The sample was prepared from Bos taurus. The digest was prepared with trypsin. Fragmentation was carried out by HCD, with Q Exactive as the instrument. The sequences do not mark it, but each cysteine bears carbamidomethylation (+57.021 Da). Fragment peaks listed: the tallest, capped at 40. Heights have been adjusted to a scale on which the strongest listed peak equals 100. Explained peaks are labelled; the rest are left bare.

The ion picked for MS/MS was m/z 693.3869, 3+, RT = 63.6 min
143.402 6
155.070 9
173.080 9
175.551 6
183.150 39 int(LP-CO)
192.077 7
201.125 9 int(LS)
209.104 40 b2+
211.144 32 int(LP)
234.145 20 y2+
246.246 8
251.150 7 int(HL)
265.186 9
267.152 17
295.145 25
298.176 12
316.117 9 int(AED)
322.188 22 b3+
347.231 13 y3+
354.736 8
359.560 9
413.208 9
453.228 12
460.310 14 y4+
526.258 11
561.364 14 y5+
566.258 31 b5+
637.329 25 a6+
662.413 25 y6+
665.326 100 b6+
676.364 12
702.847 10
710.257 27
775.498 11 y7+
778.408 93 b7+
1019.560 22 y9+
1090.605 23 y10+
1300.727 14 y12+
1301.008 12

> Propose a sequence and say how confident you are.
AHLEDVLPLAEDITTILSK (secure)